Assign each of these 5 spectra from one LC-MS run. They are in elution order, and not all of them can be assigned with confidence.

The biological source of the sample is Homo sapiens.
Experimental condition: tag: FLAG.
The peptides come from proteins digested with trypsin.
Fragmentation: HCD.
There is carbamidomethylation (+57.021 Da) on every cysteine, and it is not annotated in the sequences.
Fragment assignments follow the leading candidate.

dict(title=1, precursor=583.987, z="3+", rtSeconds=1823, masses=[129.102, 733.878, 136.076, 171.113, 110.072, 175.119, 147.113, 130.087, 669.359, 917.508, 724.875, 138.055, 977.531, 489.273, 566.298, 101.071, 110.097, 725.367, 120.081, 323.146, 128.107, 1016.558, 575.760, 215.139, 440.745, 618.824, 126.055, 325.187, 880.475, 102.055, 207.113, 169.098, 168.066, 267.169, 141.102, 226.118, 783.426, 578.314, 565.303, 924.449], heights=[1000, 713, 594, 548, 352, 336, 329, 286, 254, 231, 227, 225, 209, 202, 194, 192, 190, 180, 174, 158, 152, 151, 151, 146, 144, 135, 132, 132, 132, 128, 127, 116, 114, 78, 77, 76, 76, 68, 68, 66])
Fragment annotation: y1 +K (147.113), y8 (917.508), y9 +V (1016.558), y11^2 +GY (618.824), y12^2 +T (669.359), y13^2 +E (733.878), y1-H2O (129.102), y1-NH3 (130.087), y13-H2O^2 (724.875), y13-NH3^2 (725.367), b2-NH3 (267.169), a1 (128.107), parent-NH3^3 (578.314), imm. E (102.055), imm. Y (136.076)
Rank 1: (+42.01)-LKETGYVVERPSTTK - fairly confident
Formula: C77H128N20O26; Bonds covered: 6 of 14; Measured neutral mass: 1748.939 Da; Order not shown by the fragments: L1-K2, G5-Y6, V8-T14

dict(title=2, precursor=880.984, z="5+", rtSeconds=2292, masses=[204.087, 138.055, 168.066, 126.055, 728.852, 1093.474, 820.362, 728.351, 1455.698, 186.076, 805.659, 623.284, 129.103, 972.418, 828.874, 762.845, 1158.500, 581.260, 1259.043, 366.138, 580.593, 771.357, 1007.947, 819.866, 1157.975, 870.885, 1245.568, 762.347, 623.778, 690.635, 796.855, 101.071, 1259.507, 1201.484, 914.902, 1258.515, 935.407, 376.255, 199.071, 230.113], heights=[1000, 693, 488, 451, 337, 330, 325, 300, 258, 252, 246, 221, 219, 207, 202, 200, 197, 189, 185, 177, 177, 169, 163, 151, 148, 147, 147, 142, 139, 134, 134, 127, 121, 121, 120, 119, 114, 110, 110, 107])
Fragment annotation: y3 +KTK (376.255), y10 (1245.568), y10^2 (623.284), y12 +PL (1455.698), y12^2 (728.351), y15^2 +EED (914.902), y16^2 +D (972.418), y17^2 +A (1007.947), y19^2 +GN (1093.474), y20^2 +E (1157.975), y21^2 +S (1201.484), y22^2 +N (1258.515), b15^2 (771.357), b16^2 +D (828.874), y1-H2O (129.103), b15-H2O^2 (762.347), b15-NH3^2 (762.845), b16-H2O^2 (819.866), b16-NH3^2 (820.362), b17-NH3^2 (870.885), a1 (101.071), a2 (230.113), y12^2 M+1 (728.852)
Rank 1: QEKPVN(+0.98)GEDKGDSGVDTQNSEGNADEEDPLGPNCYYDKTK - leaning; else Q(+0.98)EKPVNGEDKGDSGVDTQNSEGNADEEDPLGPNCYYDKTK - doubtful
Measured neutral mass: 4399.884 Da

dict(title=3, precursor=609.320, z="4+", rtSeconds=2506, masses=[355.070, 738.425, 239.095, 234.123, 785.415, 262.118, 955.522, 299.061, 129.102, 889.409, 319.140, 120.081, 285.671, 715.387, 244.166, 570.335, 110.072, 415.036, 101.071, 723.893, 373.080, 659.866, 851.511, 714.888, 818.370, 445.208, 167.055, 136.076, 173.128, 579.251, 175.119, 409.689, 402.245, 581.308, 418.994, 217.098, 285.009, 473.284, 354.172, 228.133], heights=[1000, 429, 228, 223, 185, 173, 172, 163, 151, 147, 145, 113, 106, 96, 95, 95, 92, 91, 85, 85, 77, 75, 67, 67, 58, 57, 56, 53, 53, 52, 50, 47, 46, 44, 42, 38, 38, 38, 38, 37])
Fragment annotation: y1 +R (175.119), y4 +AVG (402.245), y5 +A (473.284), y6 +P (570.335), y6^2 (285.671), y8 +PA (738.425), y9 +L (851.511), y14^2 (659.866), y15^2 +Q (723.893), b7 (818.370), b7^2 (409.689), b8 +A (889.409), b8^2 (445.208), y15-H2O^2 (714.888), y15-NH3^2 (715.387), internal AVG (228.133), imm. Q (101.071), imm. H (110.072)
Rank 1: KSPTM(+15.99)EQAVQTASAHLPAPAAVGR - fairly confident
Formula: C103H172N32O34S; Bonds covered: 10 of 23; Measured neutral mass: 2433.251 Da; Order not shown by the fragments: K1-Q7, T11-H15, P17-A18, A21-G23

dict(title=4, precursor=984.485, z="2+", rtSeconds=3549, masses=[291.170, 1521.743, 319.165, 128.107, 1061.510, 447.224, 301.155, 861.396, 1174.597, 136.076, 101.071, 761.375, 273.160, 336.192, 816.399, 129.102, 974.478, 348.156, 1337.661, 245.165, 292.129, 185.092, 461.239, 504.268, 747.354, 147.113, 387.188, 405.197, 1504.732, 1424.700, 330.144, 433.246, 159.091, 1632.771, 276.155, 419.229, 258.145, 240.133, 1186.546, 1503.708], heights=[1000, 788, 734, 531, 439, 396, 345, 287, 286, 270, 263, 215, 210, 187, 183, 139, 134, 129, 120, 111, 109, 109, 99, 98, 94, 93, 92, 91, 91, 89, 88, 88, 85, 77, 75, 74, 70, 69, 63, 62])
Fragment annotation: y1 +K (147.113), y2 +E (276.155), y3 +E (405.197), y4 +V (504.268), y6 +NE (747.354), y7 +N (861.396), y8 +I (974.478), y9 +S (1061.510), y10 +L (1174.597), y11 +Y (1337.661), y12 +S (1424.700), y13 +P (1521.743), y13^2 (761.375), b2 +(+42.01)-IY (319.165), b3 +Q (447.224), y1-H2O (129.102), y2-H2O (258.145), y3-H2O (387.188), y14-NH3 (1632.771), y14-H2O^2 (816.399), b2-H2O (301.155), a1 (128.107), a2 (291.170), a3 (419.229), internal PS (185.092), internal YQ (292.129), internal PSY-H2O (330.144), internal PSY (348.156), internal PSYL (461.239), imm. Q (101.071), imm. Y (136.076)
Rank 1: (+42.01)-IYQPSYLSINNEVEEK - confident
Formula: C88H134N20O31; Bonds covered: 13 of 15; Measured neutral mass: 1966.955 Da; Order not shown by the fragments: I1-Y2, N11-E12

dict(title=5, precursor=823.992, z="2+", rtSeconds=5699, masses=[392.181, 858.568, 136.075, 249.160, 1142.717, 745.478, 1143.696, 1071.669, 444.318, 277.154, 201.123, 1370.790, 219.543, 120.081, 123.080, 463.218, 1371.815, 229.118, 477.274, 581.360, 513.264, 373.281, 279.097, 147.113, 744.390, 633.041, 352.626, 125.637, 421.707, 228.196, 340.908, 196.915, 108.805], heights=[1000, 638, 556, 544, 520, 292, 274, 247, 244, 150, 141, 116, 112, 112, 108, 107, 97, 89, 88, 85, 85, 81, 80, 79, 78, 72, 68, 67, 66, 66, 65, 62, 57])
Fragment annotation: y1 +K (147.113), y3 +LI (373.281), y4 +A (444.318), y7 +TSL (745.478), y8 +L (858.568), y10 +NV (1071.669), y11 +A (1142.717), b2 +LY (277.154), b3 +D (392.181), a2 (249.160), internal SL (201.123), internal DI (229.118), internal YD (279.097), internal YDIA (463.218), imm. Y (136.075)
Rank 1: LYDIANVLTSLALIK - confident
Formula: C77H131N17O22; Bonds covered: 9 of 14; Measured neutral mass: 1645.969 Da; Order not shown by the fragments: L1-Y2, N6-V7, T9-L11